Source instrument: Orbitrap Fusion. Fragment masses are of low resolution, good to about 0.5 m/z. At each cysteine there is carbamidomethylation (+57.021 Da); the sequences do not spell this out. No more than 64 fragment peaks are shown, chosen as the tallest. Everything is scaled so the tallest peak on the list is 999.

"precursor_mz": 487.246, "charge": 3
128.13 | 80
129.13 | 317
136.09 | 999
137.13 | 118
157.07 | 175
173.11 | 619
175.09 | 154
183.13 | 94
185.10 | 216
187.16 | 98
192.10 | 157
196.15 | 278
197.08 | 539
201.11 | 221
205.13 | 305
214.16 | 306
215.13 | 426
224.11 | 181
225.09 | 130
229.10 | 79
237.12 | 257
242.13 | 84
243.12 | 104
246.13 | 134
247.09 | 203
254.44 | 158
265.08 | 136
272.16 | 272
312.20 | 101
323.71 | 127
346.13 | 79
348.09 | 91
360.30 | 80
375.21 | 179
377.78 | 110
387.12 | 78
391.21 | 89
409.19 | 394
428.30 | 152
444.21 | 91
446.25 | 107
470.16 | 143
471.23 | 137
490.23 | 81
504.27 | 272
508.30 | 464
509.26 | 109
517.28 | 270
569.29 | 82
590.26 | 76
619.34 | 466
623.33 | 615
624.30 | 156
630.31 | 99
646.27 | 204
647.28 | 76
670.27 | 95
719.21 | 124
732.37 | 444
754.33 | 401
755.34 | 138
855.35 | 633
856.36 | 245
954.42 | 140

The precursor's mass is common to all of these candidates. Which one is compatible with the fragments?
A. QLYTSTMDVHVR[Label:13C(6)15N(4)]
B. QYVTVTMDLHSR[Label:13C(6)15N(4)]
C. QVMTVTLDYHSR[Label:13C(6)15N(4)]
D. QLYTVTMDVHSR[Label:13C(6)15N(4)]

(D)
Matched b and y ions by option: 3 for A, 6 for B, 5 for C and 15 for D.

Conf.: secure
Assigned peaks:
- 136.09: immonium Y
- 185.10: y1
- 205.13: y3++
- 214.16: a2
- 224.11: b2-H2O
- 242.13: b2
- 272.16: y2
- 312.20: y5++
- 377.78: y6++
- 387.12: b3-H2O
- 391.21: y3-H2O
- 409.19: y3
- 428.30: y7++
- 490.23: y4-H2O
- 508.30: y4
- 509.26: y4 13C
- 517.28: b9-H2O++
- 623.33: y5
- 624.30: y5 13C
- 754.33: y6
- 755.34: y6 13C
- 855.35: y7
- 856.36: y7 13C
- 954.42: y8